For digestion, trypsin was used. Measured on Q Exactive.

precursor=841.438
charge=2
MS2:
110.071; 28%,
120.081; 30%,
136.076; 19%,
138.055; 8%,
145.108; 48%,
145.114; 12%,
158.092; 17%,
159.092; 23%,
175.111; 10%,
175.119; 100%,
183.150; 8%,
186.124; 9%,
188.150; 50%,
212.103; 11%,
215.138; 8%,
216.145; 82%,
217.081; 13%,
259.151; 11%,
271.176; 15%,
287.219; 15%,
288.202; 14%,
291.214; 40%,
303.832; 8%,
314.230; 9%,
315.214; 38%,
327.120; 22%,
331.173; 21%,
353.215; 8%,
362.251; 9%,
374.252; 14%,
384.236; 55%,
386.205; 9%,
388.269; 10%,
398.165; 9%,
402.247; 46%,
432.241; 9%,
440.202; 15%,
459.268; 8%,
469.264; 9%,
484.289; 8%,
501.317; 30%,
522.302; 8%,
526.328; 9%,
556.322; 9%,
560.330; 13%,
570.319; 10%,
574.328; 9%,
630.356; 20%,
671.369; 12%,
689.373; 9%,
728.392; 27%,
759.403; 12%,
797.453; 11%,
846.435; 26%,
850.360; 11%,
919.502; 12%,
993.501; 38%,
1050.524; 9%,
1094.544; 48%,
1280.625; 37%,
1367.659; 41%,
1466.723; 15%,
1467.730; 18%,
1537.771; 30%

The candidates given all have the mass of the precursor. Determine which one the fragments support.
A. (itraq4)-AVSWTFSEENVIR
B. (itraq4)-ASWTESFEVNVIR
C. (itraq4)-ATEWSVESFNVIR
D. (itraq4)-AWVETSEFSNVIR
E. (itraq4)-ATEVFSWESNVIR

Result: A, (itraq4)-AVSWTFSEENVIR. The number of matched b and y ions is 15 for A, 5 for B, 5 for C, 7 for D and 6 for E.

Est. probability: 0.99
Identified fragments: [(120.081, "Imm-F"), (145.108, "cleaved tag"), (158.092, "y1-NH3"), (159.092, "Imm-W"), (175.119, "y1"), (188.150, "a1"), (216.145, "b1"), (217.081, "internal-SE"), (271.176, "y2-NH3"), (287.219, "a2"), (288.202, "y2"), (315.214, "b2"), (374.252, "a3"), (384.236, "b3-H2O"), (402.247, "b3"), (484.289, "y4-NH3"), (501.317, "y4"), (570.319, "b4-H2O"), (630.356, "y5"), (671.369, "b5-H2O"), (689.373, "b5"), (759.403, "y6"), (846.435, "y7"), (993.501, "y8"), (1094.544, "y9"), (1280.625, "y10"), (1367.659, "y11"), (1466.723, "y12"), (1467.730, "y12 isotope")]